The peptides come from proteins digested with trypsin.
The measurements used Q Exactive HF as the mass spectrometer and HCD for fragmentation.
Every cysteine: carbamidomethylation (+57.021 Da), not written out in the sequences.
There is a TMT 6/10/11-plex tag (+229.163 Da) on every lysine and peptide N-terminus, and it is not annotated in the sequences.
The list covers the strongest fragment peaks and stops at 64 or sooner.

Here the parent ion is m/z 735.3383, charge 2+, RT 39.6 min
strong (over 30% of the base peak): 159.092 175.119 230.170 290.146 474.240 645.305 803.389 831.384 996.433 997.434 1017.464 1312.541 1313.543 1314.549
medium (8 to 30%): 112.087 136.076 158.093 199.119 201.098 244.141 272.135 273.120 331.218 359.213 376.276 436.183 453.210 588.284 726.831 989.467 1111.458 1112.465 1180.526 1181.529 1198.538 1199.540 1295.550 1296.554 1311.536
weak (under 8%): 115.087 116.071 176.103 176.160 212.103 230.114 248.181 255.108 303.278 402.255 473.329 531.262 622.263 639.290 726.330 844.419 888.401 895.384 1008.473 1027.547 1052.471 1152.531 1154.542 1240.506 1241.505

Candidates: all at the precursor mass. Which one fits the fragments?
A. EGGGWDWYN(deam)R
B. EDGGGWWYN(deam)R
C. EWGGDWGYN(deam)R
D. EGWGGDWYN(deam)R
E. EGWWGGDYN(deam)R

Option B, EDGGGWWYN(deam)R. Matched b and y ions per candidate: 11 for A, 15 for B, 8 for C, 10 for D and 8 for E.

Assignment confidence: 0.99
Annotated peaks:
- 112.087: imm R-NH3
- 136.076: imm Y
- 158.093: y1-NH3
- 159.092: imm W
- 175.119: y1
- 230.170: whole tag
- 272.135: y2-H2O
- 273.120: y2-NH3
- 290.146: y2
- 331.218: a1
- 359.213: b1
- 436.183: y3-NH3
- 453.210: y3
- 474.240: b2
- 531.262: b3
- 588.284: b4
- 622.263: y4-NH3
- 639.290: y4
- 645.305: b5
- 726.330: precursor-H2O++
- 803.389: a6
- 831.384: b6
- 989.467: a7
- 996.433: y8
- 997.434: y8 iso1
- 1017.464: b7
- 1111.458: y9
- 1112.465: y9 iso1
- 1152.531: a8
- 1180.526: b8
- 1295.550: b9
- 1296.554: b9 iso1